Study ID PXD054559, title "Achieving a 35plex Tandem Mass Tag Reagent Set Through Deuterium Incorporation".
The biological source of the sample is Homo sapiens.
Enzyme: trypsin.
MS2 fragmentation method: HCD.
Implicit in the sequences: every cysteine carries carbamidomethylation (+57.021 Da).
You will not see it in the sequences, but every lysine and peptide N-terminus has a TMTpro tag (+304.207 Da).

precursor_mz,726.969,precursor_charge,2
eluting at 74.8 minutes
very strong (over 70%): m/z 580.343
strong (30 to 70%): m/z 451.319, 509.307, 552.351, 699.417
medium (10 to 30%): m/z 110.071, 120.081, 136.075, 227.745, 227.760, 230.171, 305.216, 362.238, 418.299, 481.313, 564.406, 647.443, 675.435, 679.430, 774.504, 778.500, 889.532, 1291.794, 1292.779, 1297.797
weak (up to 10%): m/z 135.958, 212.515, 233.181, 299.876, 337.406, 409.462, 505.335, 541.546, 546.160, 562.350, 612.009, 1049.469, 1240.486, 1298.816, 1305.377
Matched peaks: 451.319 y1 +K, 564.406 y2 +I, 679.430 y3 +D, 778.500 y4 +V, 418.299 b1 +L, 505.335 b2 +S, 562.350 b3 +G, 675.435 b4 +I, 774.504 b5 +V, 889.532 b6 +D, 647.443 a4, 305.216 intact tag
Candidates:
1. LSGIVDIK (99%)
Calculated mass: 1451.9209 Da
Share of listed intensity explained: 28%
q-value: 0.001
Protein's organism: Homo sapiens
Stretches of unproven order: none